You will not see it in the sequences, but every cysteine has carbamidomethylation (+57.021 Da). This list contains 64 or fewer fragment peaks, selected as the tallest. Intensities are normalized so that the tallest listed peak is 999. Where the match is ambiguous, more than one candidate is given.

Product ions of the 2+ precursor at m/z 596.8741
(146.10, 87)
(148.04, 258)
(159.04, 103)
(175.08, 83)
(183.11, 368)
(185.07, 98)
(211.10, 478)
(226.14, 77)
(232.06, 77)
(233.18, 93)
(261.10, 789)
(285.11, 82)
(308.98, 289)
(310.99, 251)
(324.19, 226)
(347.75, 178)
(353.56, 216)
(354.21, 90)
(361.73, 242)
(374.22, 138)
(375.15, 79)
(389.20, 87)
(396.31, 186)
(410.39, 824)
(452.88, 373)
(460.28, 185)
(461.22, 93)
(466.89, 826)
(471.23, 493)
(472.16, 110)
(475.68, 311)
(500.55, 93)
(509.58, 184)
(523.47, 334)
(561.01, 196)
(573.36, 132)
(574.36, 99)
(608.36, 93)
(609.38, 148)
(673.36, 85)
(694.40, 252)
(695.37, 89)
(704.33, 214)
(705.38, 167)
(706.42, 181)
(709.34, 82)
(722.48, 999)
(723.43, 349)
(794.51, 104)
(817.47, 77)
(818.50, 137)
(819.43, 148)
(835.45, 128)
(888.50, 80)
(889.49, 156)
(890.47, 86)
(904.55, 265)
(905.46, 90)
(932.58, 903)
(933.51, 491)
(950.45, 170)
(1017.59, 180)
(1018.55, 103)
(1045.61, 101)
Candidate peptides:
1) KRPNIIPIIE (confidence 0.99)
Formula: C55H97N15O14; Calculated monoisotopic mass: 1191.7339 Da; Backbone bonds with an ion: 6 of 9; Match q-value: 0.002; Protein: rRNA 2'-O-methyltransferase fibrillarin (NOP1, P15646); Precursor neutral mass: 1191.734 Da; Peptide ends: one end was not made by the enzyme
Peak annotations: 148.04: y1; 261.10: y2; 285.11: b2; 354.21: a3; 374.22: y3; 410.39: b7++; 466.89: b8++; 471.23: y4; 472.16: y4 13C; 523.47: b9++; 609.38: b5; 694.40: a6; 722.48: b6; 723.43: b6 13C; 819.43: b7; 904.55: a8; 932.58: b8; 933.51: b8 13C; 1045.61: b9

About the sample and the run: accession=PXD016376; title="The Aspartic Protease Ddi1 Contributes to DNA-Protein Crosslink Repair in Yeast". The sample originates from Saccharomyces cerevisiae. The study asks whether the conserved aspartic protease Ddi1 helps repair DNA-protein crosslinks in budding yeast. Chromatin from yeast lacking WSS1 and DDI1, complemented with either wild-type DDI1 or the protease-dead ddi1-D220A and treated with hydroxyurea, was compared by SILAC proteomics. Conditions of this sample: material: chromatin fraction. Enzyme used for proteolysis: trypsin. Instrument and fragmentation method: Orbitrap Fusion, HCD. MS2 resolution: low (0.5 m/z tolerance).